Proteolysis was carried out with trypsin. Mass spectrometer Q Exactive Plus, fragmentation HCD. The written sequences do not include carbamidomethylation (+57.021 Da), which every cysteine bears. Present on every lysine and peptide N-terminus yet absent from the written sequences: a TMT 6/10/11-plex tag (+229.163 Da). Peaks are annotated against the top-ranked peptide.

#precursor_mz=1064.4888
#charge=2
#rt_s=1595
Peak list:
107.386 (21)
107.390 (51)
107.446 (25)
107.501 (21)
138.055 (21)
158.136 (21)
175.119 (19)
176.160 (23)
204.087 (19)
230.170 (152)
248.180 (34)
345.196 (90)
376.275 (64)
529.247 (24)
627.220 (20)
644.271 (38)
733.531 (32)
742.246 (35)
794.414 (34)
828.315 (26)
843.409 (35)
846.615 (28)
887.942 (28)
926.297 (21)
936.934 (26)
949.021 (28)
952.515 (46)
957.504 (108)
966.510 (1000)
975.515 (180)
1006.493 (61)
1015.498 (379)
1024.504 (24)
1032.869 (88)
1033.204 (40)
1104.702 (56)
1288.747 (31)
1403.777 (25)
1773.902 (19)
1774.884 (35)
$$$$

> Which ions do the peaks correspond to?
y1 +K (376.275) | y2 +K (733.531) | y3 +I (846.615) | y5 +EE (1104.702) | b1 +D (345.196) | b3 +S(ph)D (627.220) | b4 +D (742.246) | y7-98 (1288.747) | y8-98 (1403.777) | y10-98^2+ (843.409) | b3-98 (529.247) | b4-98 (644.271) | b6-98 (926.297) | parent-98^2+ (1015.498) | whole tag (230.170)

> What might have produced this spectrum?
DS(ph)DDS(ph)DEEIKK
Match confidence: almost certain
Competing matches: none in contention

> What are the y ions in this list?
y1, y2, y3 and y5.

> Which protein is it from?
Splicing factor 3B subunit 2 (sf3b2, A7YT51), residues 359 to 369.